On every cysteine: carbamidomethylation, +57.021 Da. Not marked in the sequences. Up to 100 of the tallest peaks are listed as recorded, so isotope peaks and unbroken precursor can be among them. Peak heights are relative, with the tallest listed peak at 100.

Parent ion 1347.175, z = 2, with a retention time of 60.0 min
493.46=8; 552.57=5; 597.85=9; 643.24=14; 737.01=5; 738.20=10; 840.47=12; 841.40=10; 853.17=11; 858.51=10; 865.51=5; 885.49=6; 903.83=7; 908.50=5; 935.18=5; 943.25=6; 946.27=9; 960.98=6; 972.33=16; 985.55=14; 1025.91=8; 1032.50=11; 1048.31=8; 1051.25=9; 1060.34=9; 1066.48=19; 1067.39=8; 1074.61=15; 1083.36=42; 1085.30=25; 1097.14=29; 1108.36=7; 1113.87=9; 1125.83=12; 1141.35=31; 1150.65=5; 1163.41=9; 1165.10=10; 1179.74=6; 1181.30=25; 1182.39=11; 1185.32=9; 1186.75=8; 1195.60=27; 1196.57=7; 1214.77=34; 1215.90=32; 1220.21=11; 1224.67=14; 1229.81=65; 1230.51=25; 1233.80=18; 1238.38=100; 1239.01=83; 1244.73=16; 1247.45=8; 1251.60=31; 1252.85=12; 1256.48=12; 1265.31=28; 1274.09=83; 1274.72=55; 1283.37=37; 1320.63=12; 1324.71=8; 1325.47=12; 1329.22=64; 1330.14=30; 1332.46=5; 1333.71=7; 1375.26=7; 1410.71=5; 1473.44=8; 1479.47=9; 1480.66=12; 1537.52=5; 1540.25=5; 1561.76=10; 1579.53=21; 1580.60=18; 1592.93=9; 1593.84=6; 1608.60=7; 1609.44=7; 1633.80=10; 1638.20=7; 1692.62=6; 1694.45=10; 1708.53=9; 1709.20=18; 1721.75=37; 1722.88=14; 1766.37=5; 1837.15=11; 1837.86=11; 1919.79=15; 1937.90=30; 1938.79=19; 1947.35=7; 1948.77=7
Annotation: 643.24 is y5, 885.49 is y7 +EL, 972.33 is y8 +S, 1085.30 is y9 +I, 1214.77 is y10 +E, 1579.53 is y13 +HVE, 1708.53 is y14 +E, 1083.36 is y18++, 1141.35 is y19++ +D, 985.55 is b9, 1251.60 is b11 +EH, 1479.47 is b13 +VE, 1608.60 is b14 +E, 1721.75 is b15 +I, 1937.90 is b17 +SE, 1025.91 is b18++ +L, 1238.38 is b21++ +FYD, 1274.09 is b22++ +A, 1325.47 is y11-H2O, 1561.76 is y13-H2O, 1948.77 is y16-NH3, 840.47 is b8-NH3, 1332.46 is b12-H2O, 1333.71 is b12-NH3, 1919.79 is b17-H2O, 1215.90 is y10 M+1, 1580.60 is y13 M+1, 1609.44 is b14 M+1, 1722.88 is b15 M+1, 1938.79 is b17 M+1
Rank 1: INGKDSIEKEHVEEISELFYDAK
Match confidence: secure
Modified residues: none; Elemental formula: C119H185N29O42; Calculated mass: 2692.3232 Da; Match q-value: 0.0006; From protein: RuvB-like 1 (RUVBL1, Q9Y265); Species: Homo sapiens; Measured neutral mass: 2692.335 Da

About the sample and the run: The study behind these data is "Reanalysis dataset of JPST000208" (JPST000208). The analysed material came from Homo sapiens. Experimental condition: material: cultured cells; health: colorectal cancer; mixed cell lines: SW480 (non-metastatic) and SW620 (metastatic). The proteins underwent trypsin digestion. Instrument of acquisition: LTQ Orbitrap Velos. MS2 resolution: low (0.5 m/z tolerance).